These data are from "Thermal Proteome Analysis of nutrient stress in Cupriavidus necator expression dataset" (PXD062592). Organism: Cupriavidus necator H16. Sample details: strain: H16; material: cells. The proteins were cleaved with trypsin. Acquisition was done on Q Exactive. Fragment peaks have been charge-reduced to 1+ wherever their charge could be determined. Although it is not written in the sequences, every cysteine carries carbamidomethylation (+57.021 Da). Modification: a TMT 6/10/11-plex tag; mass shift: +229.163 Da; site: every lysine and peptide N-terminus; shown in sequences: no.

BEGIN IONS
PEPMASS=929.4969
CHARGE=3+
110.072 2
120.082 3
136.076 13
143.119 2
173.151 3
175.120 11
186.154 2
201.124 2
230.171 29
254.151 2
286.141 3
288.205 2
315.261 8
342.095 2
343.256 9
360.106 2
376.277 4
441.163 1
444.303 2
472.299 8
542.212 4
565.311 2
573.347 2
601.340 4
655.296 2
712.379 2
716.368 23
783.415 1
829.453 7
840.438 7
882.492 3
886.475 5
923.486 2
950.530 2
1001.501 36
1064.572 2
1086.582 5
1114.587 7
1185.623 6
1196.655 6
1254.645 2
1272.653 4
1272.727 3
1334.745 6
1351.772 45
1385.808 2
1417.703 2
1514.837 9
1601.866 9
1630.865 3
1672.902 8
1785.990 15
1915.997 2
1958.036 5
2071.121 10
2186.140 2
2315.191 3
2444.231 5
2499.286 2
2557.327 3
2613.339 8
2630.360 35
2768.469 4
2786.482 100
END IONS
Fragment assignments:
- y1 +R, 175.120
- y2 +L, 288.205
- y4 +YN, 565.311
- y5 +F, 712.379
- y6 +A, 783.415
- y7 +G, 840.438
- y10 +PGK, 1351.772
- y11 +Y, 1514.837
- y12 +S, 1601.866
- y13 +A, 1672.902
- y14 +I, 1785.990
- y16 +GD, 1958.036
- y17 +L, 2071.121
- y18 +D, 2186.140
- y19 +E, 2315.191
- y20 +E, 2444.231
- b1 +I, 343.256
- b2 +E, 472.299
- b3 +E, 601.340
- b4 +D, 716.368
- b5 +L, 829.453
- b6 +G, 886.475
- b7 +D, 1001.501
- b8 +I, 1114.587
- b9 +A, 1185.623
- b10 +S, 1272.653
- b19, 2499.286
- y10-17, 1334.745
- b10-18, 1254.645
- b11-18, 1417.703
- a1, 315.261
- a2, 444.303
- a3, 573.347
- prec, 2786.482
- internal-DLG, 286.141
- imm. F, 120.082
- imm. Y, 136.076
- tag ion, 230.171
Hits: {"IEEDLGDIASYPGKGAFYNLR": 0.99}
Elemental formula: C121[13C]8H198N28[15N]2O38 | Precursor error: -0.1 ppm | Intensity explained: 80% | Bonds covered: 17 of 20 | Protein's organism: Cupriavidus necator | Residues whose order the peaks leave open: P12-K14, Y18-N19